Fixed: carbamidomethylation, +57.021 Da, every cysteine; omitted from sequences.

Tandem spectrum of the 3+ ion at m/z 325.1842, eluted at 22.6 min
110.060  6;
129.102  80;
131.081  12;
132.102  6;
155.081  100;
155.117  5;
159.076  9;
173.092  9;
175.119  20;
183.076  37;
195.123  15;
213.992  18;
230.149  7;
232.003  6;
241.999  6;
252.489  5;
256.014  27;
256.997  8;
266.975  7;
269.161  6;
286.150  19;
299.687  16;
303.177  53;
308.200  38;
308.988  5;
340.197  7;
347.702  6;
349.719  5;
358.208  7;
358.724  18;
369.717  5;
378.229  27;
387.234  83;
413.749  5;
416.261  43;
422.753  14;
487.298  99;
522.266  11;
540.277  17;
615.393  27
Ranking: {"EAGTKALQR": 0.99}
Modifications: none | Monoisotopic mass: 972.5352 Da | Backbone bonds with an ion: 8 of 8 | Protein: Syncoilin (SYNC, Q9H7C4) | Protein positions: 355-363 | Measured neutral mass: 972.531 Da
Peak assignments:
ion	m/z
y1 +R	175.119
y2 +Q	303.177
y3 +L	416.261
y4 +A	487.298
y5 +K	615.393
y5²⁺	308.200
y6²⁺ +T	358.724
y7²⁺ +G	387.234
y8²⁺ +A	422.753
y2-NH3	286.150
y5-NH3²⁺	299.687
y6-H2O²⁺	349.719
y7-H2O²⁺	378.229
y8-H2O²⁺	413.749
b2-H2O	183.076
b6-H2O	540.277
a2	173.092
internal GT-CO	131.081
internal GT	159.076
internal TK	230.149
internal AGTK	358.208

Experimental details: Source organism: Homo sapiens. Digestion was done with trypsin. Fragmentation was done with HCD.